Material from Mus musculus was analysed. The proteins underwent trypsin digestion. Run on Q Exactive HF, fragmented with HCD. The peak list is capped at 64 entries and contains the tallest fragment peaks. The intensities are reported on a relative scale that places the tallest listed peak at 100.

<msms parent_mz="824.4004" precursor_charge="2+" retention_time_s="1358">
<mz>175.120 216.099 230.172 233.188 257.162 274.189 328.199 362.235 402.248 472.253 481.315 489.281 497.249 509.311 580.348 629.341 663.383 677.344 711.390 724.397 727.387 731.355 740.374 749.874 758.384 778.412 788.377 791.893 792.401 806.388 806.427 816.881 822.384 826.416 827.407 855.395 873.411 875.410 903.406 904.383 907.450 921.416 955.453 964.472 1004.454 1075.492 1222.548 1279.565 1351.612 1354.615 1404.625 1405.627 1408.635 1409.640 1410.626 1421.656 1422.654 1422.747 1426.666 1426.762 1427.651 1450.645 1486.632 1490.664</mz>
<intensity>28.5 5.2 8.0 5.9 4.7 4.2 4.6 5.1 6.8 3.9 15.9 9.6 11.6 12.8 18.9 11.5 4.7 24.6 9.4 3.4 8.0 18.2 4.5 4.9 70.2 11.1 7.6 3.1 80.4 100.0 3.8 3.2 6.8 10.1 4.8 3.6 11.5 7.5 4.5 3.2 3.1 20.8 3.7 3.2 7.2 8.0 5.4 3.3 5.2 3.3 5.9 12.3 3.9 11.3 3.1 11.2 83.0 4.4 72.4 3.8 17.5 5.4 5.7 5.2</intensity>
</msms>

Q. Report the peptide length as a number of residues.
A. Length: 12 residues.

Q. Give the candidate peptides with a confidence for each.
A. {"[TMTpro]-GFAM[Oxidation]DEGMSQVR": "99%"}

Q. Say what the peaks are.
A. 175.120 [y1], 257.162 [y2-17], 274.189 [y2], 362.235 [b1], 402.248 [y3], 472.253 [y4-17], 481.315 [a2], 489.281 [y4], 509.311 [b2], 580.348 [b3], 663.383 [b4-64], 677.344 [y6], 727.387 [b4], 778.412 [b5-64], 788.377 [y7-18], 792.401 [precursor-64(2+)], 806.388 [y7], 903.406 [y8-18], 904.383 [y8-17], 907.450 [b6-64], 921.416 [y8], 964.472 [b7-64], 1004.454 [y9-64], 1075.492 [y10-64]